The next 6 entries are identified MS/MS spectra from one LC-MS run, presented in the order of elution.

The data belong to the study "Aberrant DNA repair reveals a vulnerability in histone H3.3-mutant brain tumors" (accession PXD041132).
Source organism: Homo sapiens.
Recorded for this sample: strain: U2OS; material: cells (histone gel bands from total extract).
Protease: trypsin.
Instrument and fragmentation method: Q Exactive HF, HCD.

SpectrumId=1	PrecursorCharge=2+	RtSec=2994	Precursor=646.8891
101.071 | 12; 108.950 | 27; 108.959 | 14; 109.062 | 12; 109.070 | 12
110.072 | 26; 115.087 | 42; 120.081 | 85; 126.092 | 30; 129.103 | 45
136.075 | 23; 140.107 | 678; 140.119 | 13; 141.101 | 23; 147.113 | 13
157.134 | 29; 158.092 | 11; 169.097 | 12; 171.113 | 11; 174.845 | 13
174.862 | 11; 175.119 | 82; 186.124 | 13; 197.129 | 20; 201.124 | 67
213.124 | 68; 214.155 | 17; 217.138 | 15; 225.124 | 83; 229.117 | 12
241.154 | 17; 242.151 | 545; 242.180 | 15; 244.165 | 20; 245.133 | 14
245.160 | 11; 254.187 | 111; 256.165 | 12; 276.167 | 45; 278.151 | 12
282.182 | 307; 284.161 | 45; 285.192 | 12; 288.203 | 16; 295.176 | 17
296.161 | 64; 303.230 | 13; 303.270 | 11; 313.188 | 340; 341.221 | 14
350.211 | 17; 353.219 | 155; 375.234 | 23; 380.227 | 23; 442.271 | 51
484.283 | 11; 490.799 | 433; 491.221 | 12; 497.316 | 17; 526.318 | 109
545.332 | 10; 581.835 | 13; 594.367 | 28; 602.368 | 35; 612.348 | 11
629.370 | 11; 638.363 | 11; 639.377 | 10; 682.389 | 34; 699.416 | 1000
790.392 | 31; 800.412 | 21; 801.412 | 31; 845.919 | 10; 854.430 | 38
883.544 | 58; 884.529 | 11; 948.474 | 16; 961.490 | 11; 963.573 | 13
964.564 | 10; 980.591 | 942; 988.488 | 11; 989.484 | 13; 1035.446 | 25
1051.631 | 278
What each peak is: {"175.12": "y1", "288.20": "y2", "375.23": "y3", "545.33": "y5", "602.37": "y6", "699.42": "y7", "350.21": "y7++", "883.54": "y8", "442.27": "y8++", "980.59": "y9", "490.80": "y9++", "1051.63": "y10", "526.32": "y10++", "242.15": "b2", "313.19": "b3", "594.37": "b5", "158.09": "y1-NH3", "682.39": "y7-NH3", "963.57": "y9-NH3", "225.12": "b2-NH3", "295.18": "b3-H2O", "296.16": "b3-NH3", "214.16": "a2", "285.19": "a3", "141.10": "internal-AP-CO", "169.10": "internal-AP", "171.11": "internal-GL", "201.12": "internal-LS", "254.19": "internal-PK[Propionyl]-CO", "256.17": "internal-K[Propionyl]A", "282.18": "internal-PK[Propionyl]", "353.22": "internal-K[Propionyl]AP"}
Best match: GK[Propionyl]APK[Propionyl]PGGLSLR
Conf.: 90%
Monoisotopic mass: 1291.7612 Da | Intensity explained: 73% | Bonds covered: 9 of 11 | Protein match: Carbohydrate sulfotransferase 14 (CHST14, Q8NCH0) | Observed mass: 1291.764 Da

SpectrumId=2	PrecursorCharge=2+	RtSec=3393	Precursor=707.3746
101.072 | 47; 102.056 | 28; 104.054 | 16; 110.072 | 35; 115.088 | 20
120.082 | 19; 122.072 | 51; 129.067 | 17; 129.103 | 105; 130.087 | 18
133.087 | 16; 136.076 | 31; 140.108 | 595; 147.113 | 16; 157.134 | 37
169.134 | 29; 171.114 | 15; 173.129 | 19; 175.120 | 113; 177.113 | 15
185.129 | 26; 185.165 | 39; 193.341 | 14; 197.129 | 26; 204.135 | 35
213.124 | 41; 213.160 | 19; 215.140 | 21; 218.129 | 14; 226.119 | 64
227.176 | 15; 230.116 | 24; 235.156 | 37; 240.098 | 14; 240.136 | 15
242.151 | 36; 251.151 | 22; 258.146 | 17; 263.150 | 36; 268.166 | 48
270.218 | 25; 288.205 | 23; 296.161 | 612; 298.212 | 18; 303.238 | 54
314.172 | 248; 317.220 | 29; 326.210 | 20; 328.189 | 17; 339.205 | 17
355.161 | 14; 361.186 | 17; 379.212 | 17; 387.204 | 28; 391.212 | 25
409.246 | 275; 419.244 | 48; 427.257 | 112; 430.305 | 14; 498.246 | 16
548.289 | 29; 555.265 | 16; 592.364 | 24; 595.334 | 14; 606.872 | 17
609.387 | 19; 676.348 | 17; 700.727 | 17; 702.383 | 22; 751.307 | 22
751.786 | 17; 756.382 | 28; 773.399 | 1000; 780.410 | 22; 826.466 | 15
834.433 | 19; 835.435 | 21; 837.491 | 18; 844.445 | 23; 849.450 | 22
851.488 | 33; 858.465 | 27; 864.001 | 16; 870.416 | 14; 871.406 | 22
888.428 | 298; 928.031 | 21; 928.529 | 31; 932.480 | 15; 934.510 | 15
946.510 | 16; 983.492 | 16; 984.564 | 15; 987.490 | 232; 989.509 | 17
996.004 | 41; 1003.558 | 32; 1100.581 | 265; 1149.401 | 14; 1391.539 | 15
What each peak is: {"175.12": "y1", "288.21": "y2", "419.24": "y3", "548.29": "y4", "676.35": "y5", "773.40": "y6", "387.20": "y6++", "888.43": "y7", "987.49": "y8", "1100.58": "y9", "314.17": "b2", "427.26": "b3", "870.42": "y7-H2O", "871.41": "y7-NH3", "296.16": "b2-H2O", "409.25": "b3-H2O", "555.27": "b9-NH3++", "102.06": "a1", "185.17": "internal-LV-CO", "213.16": "internal-LV", "226.12": "internal-PQ", "270.22": "internal-K[Propionyl]L-CO", "298.21": "internal-K[Propionyl]L", "328.19": "internal-LVD", "355.16": "internal-PQE", "101.07": "immonium Q", "104.05": "immonium M"}
Best match: EK[Propionyl]LVDPQEMLR
Conf.: 90%
Monoisotopic mass: 1412.7334 Da | Intensity explained: 61% | Bonds covered: 9 of 10 | Protein match: NADPH:adrenodoxin oxidoreductase, mitochondrial (FDXR, P22570) | Observed mass: 1412.735 Da

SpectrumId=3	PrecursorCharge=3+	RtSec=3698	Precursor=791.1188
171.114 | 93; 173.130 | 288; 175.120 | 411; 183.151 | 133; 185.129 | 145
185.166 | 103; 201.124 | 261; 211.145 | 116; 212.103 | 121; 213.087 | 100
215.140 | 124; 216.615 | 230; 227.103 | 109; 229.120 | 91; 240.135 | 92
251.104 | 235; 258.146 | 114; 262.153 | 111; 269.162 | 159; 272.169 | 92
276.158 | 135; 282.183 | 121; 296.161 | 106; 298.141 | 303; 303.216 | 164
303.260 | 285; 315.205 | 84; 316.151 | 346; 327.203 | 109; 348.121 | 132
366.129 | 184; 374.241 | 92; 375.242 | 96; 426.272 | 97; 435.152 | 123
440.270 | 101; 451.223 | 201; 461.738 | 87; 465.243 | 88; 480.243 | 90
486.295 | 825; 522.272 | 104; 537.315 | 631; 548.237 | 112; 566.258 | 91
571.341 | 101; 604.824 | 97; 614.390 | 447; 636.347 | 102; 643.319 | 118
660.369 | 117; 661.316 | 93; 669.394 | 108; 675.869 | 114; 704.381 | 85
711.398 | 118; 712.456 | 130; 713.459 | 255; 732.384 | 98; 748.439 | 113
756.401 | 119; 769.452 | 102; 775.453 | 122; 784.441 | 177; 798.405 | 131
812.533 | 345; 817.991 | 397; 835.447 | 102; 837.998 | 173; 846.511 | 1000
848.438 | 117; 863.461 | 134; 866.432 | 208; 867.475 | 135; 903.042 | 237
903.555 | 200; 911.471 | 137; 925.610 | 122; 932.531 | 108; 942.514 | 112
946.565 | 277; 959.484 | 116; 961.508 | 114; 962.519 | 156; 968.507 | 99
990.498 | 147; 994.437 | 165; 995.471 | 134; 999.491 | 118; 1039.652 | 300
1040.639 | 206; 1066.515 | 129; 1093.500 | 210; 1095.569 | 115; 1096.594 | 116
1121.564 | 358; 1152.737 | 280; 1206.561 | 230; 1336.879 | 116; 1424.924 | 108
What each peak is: {"276.16": "y2", "486.30": "y4", "614.39": "y5", "713.46": "y6", "812.53": "y7", "925.61": "y8", "1039.65": "y9", "1152.74": "y10", "1336.88": "y11", "712.46": "y12++", "817.99": "y14++", "846.51": "y15++", "903.04": "y16++", "946.57": "y17++", "201.12": "b2", "316.15": "b3", "258.15": "y2-H2O", "838.00": "y15-NH3++", "298.14": "b3-H2O", "548.24": "b5-H2O", "661.32": "b6-H2O", "173.13": "a2", "327.20": "internal-NLV", "348.12": "internal-SDY-H2O", "366.13": "internal-SDY", "426.27": "internal-NLVV"}
Best match: LSDYSIGPNSK[Propionyl]LNLVVKPLEK picked at isotope +1
Conf.: 90%
Monoisotopic mass: 2369.3206 Da | Intensity explained: 40% | Bonds covered: 16 of 20 | Protein match: Ubiquitin-like protein 4A (UBL4A, P11441) | Observed mass: 2370.335 Da (M+1 peak)

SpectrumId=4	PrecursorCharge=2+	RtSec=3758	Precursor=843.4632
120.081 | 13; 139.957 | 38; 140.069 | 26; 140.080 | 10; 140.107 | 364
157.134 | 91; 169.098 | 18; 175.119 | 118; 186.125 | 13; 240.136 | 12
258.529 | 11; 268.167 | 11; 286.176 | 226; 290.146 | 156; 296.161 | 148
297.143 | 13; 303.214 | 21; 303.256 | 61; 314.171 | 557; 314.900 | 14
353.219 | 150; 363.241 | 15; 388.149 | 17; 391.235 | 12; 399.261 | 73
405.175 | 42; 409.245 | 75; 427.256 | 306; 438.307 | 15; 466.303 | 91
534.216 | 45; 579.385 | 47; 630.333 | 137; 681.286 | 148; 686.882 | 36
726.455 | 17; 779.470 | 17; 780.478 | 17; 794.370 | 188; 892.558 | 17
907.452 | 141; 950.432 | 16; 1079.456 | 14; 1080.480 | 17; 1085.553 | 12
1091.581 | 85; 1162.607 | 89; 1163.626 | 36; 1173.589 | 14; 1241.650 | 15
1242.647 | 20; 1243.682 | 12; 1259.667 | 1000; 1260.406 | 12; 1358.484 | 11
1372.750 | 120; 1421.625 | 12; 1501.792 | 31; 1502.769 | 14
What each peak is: {"175.12": "y1", "290.15": "y2", "405.18": "y3", "534.22": "y4", "681.29": "y5", "794.37": "y6", "907.45": "y7", "1091.58": "y8", "1162.61": "y9", "1259.67": "y10", "630.33": "y10++", "1372.75": "y11", "686.88": "y11++", "1501.79": "y12", "314.17": "b2", "427.26": "b3", "779.47": "b6", "892.56": "b7", "388.15": "y3-NH3", "1241.65": "y10-H2O", "1242.65": "y10-NH3", "296.16": "b2-H2O", "297.14": "b2-NH3", "409.25": "b3-H2O", "157.13": "a1", "286.18": "a2", "399.26": "a3", "169.10": "internal-PA", "353.22": "internal-PAK[Propionyl]", "466.30": "internal-IPAK[Propionyl]", "579.39": "internal-PAK[Propionyl]II", "726.46": "internal-PAK[Propionyl]IIF", "120.08": "immonium F"}
Best match: K[Propionyl]EIPAK[Propionyl]IIFEDDR
Conf.: 90%
Monoisotopic mass: 1684.9036 Da | Intensity explained: 84% | Bonds covered: 12 of 12 | Protein match: Adenosine 5'-monophosphoramidase HINT1 (HINT1, P49773) | Observed mass: 1684.912 Da

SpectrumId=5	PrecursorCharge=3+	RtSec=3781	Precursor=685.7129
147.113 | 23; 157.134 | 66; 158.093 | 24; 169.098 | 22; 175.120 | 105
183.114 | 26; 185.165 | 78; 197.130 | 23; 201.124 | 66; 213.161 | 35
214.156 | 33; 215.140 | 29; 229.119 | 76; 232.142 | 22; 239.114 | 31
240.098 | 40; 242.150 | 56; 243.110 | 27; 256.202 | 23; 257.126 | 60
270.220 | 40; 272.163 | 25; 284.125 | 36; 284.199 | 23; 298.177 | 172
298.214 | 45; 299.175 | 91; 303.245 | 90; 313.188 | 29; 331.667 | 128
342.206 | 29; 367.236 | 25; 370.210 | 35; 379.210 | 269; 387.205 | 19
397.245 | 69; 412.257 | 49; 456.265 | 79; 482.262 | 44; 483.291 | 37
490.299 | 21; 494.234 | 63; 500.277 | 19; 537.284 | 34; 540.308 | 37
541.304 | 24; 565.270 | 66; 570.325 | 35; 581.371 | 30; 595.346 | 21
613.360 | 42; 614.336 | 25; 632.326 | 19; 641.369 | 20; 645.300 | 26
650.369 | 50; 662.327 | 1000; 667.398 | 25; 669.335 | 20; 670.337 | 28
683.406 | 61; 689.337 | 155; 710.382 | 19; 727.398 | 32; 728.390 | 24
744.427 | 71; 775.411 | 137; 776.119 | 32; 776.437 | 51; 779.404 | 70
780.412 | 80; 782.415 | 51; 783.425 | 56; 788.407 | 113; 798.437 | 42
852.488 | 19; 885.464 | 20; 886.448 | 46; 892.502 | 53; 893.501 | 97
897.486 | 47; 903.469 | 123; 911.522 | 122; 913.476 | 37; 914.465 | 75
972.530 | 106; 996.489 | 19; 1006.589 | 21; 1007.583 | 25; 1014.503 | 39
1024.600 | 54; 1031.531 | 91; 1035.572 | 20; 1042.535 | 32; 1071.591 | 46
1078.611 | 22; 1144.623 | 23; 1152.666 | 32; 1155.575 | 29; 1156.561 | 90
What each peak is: {"175.12": "y1", "232.14": "y2", "379.21": "y3", "494.23": "y4", "565.27": "y5", "662.33": "y6", "331.67": "y6++", "775.41": "y7", "903.47": "y8", "1031.53": "y9", "1144.62": "y10", "229.12": "b2", "342.21": "b3", "613.36": "b5", "727.40": "b6", "911.52": "b7", "456.27": "b7++", "1024.60": "b8", "1152.67": "b9", "158.09": "y1-NH3", "645.30": "y6-NH3", "885.46": "y8-H2O", "886.45": "y8-NH3", "1014.50": "y9-NH3", "595.35": "b5-H2O", "298.18": "b5-H2O++", "1006.59": "b8-H2O", "1007.58": "b8-NH3", "201.12": "a2", "169.10": "internal-PA", "214.16": "internal-LQ-CO", "242.15": "internal-LQ", "257.13": "internal-QQ", "270.22": "internal-K[Propionyl]L-CO", "272.16": "internal-SK[Propionyl]", "284.13": "internal-PAD", "298.21": "internal-K[Propionyl]L", "299.18": "internal-K[Propionyl]N", "370.21": "internal-LQQ", "412.26": "internal-NK[Propionyl]L", "483.29": "internal-K[Propionyl]NK[Propionyl]", "570.33": "internal-SK[Propionyl]NK[Propionyl]"}
Best match: LDLSK[Propionyl]NK[Propionyl]LQQLPADFGR
Conf.: 90%
Monoisotopic mass: 2054.1160 Da | Intensity explained: 58% | Bonds covered: 14 of 16 | Protein match: Leucine-rich repeat-containing protein 59 (LRRC59, Q96AG4) | Observed mass: 2054.117 Da

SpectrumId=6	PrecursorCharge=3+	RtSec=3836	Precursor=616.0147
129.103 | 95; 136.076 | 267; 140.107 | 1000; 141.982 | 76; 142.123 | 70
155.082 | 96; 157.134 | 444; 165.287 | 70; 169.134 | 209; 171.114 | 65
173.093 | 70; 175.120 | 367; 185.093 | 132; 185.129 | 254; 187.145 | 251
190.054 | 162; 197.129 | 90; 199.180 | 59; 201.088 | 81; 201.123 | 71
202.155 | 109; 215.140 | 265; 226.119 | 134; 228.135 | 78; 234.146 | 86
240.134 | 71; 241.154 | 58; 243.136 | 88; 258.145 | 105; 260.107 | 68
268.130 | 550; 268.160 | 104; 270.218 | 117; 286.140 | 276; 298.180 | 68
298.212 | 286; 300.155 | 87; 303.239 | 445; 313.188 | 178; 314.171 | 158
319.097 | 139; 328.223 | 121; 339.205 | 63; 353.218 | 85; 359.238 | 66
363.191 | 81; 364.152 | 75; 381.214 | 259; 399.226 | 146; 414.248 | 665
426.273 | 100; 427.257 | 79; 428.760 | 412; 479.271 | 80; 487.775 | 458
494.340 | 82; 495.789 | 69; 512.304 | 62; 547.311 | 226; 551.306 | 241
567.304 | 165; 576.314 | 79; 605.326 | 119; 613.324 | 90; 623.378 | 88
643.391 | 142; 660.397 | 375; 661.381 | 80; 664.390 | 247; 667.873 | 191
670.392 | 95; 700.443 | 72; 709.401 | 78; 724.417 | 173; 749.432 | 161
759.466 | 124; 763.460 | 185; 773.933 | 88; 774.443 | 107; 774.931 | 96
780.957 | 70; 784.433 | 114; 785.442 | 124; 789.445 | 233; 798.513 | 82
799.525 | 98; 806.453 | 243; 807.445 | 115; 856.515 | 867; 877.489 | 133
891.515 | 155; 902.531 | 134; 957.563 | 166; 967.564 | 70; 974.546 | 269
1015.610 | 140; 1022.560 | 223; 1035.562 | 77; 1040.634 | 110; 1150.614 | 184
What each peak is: {"234.15": "y2", "363.19": "y3", "547.31": "y4", "660.40": "y5", "759.47": "y6", "856.52": "y7", "428.76": "y7++", "957.56": "y8", "185.13": "b2", "314.17": "b3", "613.32": "b6", "129.10": "y1-H2O", "173.09": "y3-H2O++", "157.13": "a2", "300.16": "internal-EVA", "364.15": "internal-AEY", "427.26": "internal-LK[Propionyl]E", "623.38": "internal-PVLK[Propionyl]E", "136.08": "immonium Y"}
Best match: ALEVAEYLTPVLK[Propionyl]ESK
Conf.: 85%
Alternative assignments: another sequence or form (15%)
Monoisotopic mass: 1845.0135 Da | Intensity explained: 24% | Bonds covered: 10 of 15 | Protein match: Ubiquitin-like-conjugating enzyme ATG3 (ATG3, Q9NT62) | Observed mass: 1845.022 Da